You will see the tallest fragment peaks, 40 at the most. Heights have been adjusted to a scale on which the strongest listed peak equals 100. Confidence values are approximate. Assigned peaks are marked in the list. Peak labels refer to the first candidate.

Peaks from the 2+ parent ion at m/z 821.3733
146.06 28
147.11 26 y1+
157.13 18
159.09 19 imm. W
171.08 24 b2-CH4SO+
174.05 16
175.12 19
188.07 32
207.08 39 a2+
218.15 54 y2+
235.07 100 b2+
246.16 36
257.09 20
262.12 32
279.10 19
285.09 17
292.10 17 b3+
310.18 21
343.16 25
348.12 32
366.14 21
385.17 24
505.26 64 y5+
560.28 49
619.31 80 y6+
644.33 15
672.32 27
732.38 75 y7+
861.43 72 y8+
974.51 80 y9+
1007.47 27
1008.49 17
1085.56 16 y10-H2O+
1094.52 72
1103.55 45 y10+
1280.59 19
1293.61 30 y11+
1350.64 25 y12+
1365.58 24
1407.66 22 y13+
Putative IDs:
1. M(+15.99)SGGW(+3.99)ELELNGTEAK (high, 90%)
Mods: oxidation on M1 and oxidation to kynurenine on W5
Chemical formula: C68H108N18O27S
Theoretical neutral mass: 1640.7352 Da
Precursor mass error: -1.9 ppm
Bond coverage: 11 of 14
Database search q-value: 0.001
Protein match: Complement component 1 Q subcomponent-binding protein, mitochondrial (C1QBP, Q07021)
Position in protein: 105-119
Species: Homo sapiens
Observed mass: 1640.732 Da

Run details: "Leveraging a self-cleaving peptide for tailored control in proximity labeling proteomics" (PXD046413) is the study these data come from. The sample analysed here came from Homo sapiens. Conditions of this sample: material: cells; extract: streptavidin pull-down of biotinylated proteins. The proteins had been digested by trypsin. The instrument was Q Exactive HF. Fragment peaks have been charge-reduced to 1+ wherever their charge could be determined.